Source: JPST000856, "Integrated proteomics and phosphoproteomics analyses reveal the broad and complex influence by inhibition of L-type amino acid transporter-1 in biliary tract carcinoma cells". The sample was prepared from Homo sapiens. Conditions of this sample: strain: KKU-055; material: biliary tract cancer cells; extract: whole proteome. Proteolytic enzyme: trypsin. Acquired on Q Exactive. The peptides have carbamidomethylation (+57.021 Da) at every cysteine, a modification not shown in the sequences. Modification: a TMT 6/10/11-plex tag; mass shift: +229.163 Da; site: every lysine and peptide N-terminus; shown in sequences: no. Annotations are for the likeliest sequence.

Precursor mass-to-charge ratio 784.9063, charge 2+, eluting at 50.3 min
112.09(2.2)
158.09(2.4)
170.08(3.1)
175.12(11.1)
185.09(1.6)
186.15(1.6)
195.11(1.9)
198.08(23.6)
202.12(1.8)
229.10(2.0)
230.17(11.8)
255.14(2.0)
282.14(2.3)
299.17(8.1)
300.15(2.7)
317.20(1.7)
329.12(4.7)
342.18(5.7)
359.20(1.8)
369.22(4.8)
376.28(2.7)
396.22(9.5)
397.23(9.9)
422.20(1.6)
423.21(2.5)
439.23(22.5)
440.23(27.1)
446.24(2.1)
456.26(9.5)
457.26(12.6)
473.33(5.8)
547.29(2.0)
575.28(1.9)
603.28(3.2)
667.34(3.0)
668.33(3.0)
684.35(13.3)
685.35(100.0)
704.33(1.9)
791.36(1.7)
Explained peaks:
m/z 376.28: y1
m/z 317.20: b1
m/z 446.24: b2
m/z 575.28: b3
m/z 704.33: b4
m/z 791.36: b5
m/z 547.29: a3
m/z 230.17: whole tag
Hits:
* SEEESAETTK	0.90
Modified residues: only the fixed ones; Calculated mass: 1567.7983 Da; Error: -0.2 ppm; Backbone bonds with an ion: 6 of 9; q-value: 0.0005; Order not fixed by the main ion series: A6-T9